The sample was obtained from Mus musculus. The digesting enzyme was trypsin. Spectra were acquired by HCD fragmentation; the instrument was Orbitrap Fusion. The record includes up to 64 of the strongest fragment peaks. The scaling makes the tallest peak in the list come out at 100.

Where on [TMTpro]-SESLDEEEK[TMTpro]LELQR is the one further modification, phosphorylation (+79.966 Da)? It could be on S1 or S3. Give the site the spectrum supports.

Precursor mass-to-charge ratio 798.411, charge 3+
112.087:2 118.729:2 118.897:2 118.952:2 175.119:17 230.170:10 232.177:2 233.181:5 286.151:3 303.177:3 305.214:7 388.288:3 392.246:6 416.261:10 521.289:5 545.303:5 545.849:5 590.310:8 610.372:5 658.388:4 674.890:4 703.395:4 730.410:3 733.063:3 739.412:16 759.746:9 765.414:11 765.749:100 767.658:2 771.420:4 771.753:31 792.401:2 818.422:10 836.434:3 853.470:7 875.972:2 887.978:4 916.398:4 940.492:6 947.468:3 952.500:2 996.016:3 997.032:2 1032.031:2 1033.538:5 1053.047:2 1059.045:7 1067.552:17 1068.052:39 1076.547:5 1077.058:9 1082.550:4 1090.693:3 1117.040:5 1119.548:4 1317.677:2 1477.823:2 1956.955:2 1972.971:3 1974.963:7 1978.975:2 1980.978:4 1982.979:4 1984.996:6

On the basis of b1 at 392.246 and b2 at 521.289, the site that fits is S3, not S1. Modification site S3, peptide [TMTpro]-SES[Phospho]LDEEEK[TMTpro]LELQR.

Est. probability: 99%
Fragment assignments: imm(R-NH3) (112.087), y1 (175.119), y2-NH3 (286.151), y2 (303.177), intact tag (305.214), b1 (392.246), y3 (416.261), b2 (521.289), y4 (545.303), y6++ (545.849), b3-H3PO4 (590.310), y7++ (610.372), y5 (658.388), y8++ (674.890), b4-H3PO4 (703.395), y9-H2O++ (730.410), y9++ (739.412), prec-H3PO4+++ (765.749), prec-H2O+++ (792.401), b5-H3PO4 (818.422), y11++ (853.470), b10-H3PO4++ (875.972), y12-H3PO4++ (887.978), b5 (916.398), b11-H3PO4++ (940.492), b6-H3PO4 (947.468), y13-H3PO4++ (952.500), b12-H3PO4++ (997.032), y6 (1090.693), y9 (1477.823)